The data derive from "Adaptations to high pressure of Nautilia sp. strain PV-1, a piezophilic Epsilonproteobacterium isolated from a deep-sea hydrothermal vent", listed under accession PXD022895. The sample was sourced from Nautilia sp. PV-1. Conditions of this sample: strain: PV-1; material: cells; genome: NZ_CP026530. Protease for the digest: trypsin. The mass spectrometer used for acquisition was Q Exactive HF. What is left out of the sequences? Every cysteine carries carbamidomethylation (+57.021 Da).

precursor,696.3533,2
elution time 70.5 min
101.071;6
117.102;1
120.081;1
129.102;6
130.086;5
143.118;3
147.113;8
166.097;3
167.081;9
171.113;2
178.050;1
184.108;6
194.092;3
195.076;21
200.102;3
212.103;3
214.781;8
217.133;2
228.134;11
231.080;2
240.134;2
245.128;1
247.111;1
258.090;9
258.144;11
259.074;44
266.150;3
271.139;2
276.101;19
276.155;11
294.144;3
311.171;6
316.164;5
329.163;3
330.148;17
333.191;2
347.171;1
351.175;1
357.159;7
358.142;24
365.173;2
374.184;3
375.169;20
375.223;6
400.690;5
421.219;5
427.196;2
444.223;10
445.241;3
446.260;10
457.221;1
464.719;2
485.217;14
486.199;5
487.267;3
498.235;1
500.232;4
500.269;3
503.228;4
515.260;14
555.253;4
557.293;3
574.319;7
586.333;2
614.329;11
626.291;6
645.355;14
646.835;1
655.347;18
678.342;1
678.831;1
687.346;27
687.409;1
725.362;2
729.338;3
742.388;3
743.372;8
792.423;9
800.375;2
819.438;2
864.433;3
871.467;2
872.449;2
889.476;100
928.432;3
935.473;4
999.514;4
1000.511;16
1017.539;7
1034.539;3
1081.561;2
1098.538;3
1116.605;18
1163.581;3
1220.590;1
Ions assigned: 147.113 y1 +K, 574.319 y5, 645.355 y6 +A, 792.423 y7 +F, 889.476 y8 +P, 445.241 y8^2, 1017.539 y9 +Q, 1116.605 y10 +V, 276.101 b2 +QM(ox), 375.169 b3 +V, 503.228 b4 +Q, 129.102 y1-H2O, 130.086 y1-NH3, 557.293 y5-NH3, 871.467 y8-H2O, 872.449 y8-NH3, 1000.511 y9-NH3, 500.269 y9-H2O^2, 212.103 b2-CH4SO, 258.090 b2-H2O, 259.074 b2-NH3, 311.171 b3-CH4SO, 357.159 b3-H2O, 358.142 b3-NH3, 485.217 b4-H2O, 486.199 b4-NH3, 729.338 b6-H2O, 800.375 b7-H2O, 101.071 a1, 347.171 a3, 687.346 parent-H2O^2, 143.118 AV-CO internal, 171.113 AV internal, 217.133 PF-CO internal, 228.134 VQ internal, 245.128 PF internal, 247.111 M(ox)V internal, 316.164 PFA internal, 444.223 QPFA internal, 120.081 immonium F
Proposed peptide: QM(ox)VQPFAE(me)AVNK
Est. probability: 0.65
Close rivals: none found